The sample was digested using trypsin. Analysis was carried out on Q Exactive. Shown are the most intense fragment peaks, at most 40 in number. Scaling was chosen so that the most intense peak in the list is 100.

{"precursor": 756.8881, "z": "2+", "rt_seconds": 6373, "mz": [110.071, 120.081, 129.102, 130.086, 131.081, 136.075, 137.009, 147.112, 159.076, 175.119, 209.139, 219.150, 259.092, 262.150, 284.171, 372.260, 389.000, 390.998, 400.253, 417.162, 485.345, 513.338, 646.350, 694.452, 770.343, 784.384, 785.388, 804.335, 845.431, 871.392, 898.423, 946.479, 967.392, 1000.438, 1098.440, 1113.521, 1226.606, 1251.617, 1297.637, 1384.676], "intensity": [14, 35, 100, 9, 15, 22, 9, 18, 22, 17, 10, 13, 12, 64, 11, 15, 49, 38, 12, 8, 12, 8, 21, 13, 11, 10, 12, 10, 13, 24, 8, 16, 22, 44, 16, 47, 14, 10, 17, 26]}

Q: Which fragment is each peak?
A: y1 = 175.119, y2 = 262.150, y6 = 770.343, y7 = 871.392, y8 = 1000.438, y9 = 1113.521, y10 = 1226.606, y11 = 1297.637, y12 = 1384.676, b4 = 400.253, b5 = 513.338, b11 = 1251.617, a4 = 372.260, a5 = 485.345, Y immonium = 136.075

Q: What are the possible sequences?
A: KSAIIETYVMDSR (prob. 0.99)
Further peaks fit a co-eluting peptide: SAEEMYEEMMHK (2+), giving y1 = 147.112, b2 = 159.076, y2 = 284.171, b4 = 417.162, y6 = 804.335, y7 = 967.392, y8 = 1098.440